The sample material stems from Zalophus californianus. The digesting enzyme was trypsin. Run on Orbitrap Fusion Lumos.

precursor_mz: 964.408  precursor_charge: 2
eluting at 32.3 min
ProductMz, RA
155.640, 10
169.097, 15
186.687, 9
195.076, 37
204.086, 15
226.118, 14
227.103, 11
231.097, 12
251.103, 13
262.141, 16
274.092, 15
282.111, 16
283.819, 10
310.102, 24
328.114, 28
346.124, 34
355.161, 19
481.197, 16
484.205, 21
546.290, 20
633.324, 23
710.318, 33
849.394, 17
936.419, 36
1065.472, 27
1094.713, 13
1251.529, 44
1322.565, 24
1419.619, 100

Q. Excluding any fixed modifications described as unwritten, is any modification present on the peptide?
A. Modifications to report: none.

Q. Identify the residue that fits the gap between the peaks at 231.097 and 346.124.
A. The gap comes to 115.027. The residue that fits is aspartate (D), residue mass 115.027.

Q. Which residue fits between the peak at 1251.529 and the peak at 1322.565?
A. They sit 71.036 apart, and that matches alanine (A) (residue mass 71.037).

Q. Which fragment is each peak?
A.
ion	m/z
y2	262.141
y5	546.290
y6	633.324
y8	849.394
y9	936.419
y10	1065.472
y12	1251.529
y13	1322.565
y14	1419.619
y14(2+)	710.318
b2	231.097
b3	346.124
b3-H2O	328.114
int. PA	169.097
int. PAG	226.118
int. PAGE	355.161
int. PAGEE	484.205

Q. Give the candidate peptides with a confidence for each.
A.
#1 ETDYPAGEESSESGQVDK (firm)

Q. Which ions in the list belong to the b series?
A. b2 and b3.